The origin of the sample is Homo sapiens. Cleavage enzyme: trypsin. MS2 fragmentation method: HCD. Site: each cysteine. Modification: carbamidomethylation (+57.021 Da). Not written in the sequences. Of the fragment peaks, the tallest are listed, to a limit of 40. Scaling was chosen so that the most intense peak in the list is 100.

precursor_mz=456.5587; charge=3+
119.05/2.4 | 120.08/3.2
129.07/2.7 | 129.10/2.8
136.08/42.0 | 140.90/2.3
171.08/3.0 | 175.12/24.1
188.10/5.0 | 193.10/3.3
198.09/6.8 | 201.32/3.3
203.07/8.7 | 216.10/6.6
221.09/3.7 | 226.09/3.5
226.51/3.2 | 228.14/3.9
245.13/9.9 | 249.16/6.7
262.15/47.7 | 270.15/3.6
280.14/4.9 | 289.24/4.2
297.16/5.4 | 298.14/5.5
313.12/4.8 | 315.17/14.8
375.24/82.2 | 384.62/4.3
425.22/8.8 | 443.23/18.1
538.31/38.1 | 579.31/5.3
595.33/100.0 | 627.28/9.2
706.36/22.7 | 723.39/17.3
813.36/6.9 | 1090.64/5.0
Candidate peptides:
#1 QSVQSDQGYISR, probability 0.99
Mods: none | Theoretical neutral mass: 1366.6477 Da | Error: +4.8 ppm | Intensity explained: 87% | Backbone bonds with an ion: 9 of 11 | Protein: Interleukin-17 receptor A (IL17RA, Q96F46) | Precursor neutral mass: 1366.654 Da | Order taken from the database: Q1-S2, S5-D6
Assignments:
175.12  y1+
262.15  y2+
375.24  y3+
538.31  y4+
595.33  y5+
723.39  y6+
216.10  b2+
315.17  b3+
443.23  b4+
245.13  y2-NH3+
706.36  y6-NH3+
198.09  b2-H2O+
297.16  b3-H2O+
298.14  b3-NH3+
425.22  b4-H2O+
627.28  b6-H2O+
188.10  a2+
193.10  internal GY-CO
203.07  internal SD
221.09  internal GY
228.14  internal VQ
136.08  Imm-Y